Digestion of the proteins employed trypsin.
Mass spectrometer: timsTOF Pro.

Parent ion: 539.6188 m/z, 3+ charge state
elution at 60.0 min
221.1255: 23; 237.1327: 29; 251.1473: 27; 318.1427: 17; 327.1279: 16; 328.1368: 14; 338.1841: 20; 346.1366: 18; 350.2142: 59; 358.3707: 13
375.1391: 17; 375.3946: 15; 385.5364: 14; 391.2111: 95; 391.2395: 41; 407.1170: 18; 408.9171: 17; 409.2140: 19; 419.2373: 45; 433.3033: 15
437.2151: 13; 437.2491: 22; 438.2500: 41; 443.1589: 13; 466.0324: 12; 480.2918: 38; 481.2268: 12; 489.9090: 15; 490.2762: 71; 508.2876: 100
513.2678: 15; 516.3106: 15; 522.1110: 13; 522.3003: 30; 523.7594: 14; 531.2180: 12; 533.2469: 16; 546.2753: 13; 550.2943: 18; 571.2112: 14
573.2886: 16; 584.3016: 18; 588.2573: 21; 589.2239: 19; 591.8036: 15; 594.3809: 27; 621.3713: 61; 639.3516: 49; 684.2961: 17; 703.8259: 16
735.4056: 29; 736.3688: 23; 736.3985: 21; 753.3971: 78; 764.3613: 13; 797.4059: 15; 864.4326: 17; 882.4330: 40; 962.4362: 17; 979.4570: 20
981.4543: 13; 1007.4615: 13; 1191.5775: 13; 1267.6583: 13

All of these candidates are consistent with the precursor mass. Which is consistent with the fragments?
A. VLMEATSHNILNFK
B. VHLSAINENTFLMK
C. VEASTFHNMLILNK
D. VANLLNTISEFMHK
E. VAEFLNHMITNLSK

Choice B (VHLSAINENTFLMK). b and y ions with a match: 0 for A, 11 for B, 0 for C, 0 for D and 0 for E.

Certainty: 99%
Peak identities:
- 237.1327: b2
- 251.1473: internal HL
- 338.1841: internal HLS
- 350.2142: b3
- 391.2395: y3
- 419.2373: b4-H2O
- 437.2491: b4
- 480.2918: a5
- 490.2762: b5-H2O
- 508.2876: b5
- 546.2753: y9-H2O²⁺
- 621.3713: b6
- 639.3516: y5
- 735.4056: b7
- 736.3688: y6-NH3
- 753.3971: y6
- 864.4326: y7-H2O
- 882.4330: y7
- 979.4570: y8-NH3
- 1267.6583: y11